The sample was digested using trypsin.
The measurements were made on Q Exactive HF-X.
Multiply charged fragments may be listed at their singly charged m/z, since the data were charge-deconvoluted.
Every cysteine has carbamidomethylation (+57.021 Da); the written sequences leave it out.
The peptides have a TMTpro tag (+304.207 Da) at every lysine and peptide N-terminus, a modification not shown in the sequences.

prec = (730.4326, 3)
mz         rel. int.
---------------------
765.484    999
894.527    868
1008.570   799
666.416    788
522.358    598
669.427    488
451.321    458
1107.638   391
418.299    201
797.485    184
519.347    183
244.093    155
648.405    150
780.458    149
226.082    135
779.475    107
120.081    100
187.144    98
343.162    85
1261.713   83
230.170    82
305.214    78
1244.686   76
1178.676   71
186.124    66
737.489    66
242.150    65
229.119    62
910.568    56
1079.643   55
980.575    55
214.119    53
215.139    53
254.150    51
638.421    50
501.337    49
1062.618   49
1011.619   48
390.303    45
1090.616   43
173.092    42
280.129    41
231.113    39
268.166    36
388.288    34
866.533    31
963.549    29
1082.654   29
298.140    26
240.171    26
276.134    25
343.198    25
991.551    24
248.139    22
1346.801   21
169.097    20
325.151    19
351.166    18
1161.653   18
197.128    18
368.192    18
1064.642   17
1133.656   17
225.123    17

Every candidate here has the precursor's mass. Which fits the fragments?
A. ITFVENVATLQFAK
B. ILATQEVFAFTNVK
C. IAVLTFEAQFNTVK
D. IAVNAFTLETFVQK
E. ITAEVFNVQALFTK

Answer: A

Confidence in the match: 0.99
Peak identities:
ion	m/z
imm F	120.081
AT internal	173.092
NV-CO internal	186.124
TL-CO internal	187.144
TL-H2O internal	197.128
NV internal	214.119
TL internal	215.139
EN-H2O internal	226.082
VE internal	229.119
LQ internal	242.150
EN internal	244.093
QF-CO internal	248.139
QF internal	276.134
cleaved tag	305.214
VEN-H2O internal	325.151
VEN internal	343.162
TLQ internal	343.198
a1	390.303
b1	418.299
y1	451.321
b2-H2O	501.337
b2	519.347
y2	522.358
a3	638.421
b3-H2O	648.405
b3	666.416
y3	669.427
a4	737.489
b4	765.484
y4-H2O	779.475
y4-NH3	780.458
y4	797.485
a5	866.533
b5	894.527
y5	910.568
a6	980.575
b6-NH3	991.551
b6	1008.570
y6	1011.619
y7-H2O	1064.642
a7	1079.643
y7	1082.654
b7-NH3	1090.616
b7	1107.638
b8-NH3	1161.653
b8	1178.676
b9-H2O	1261.713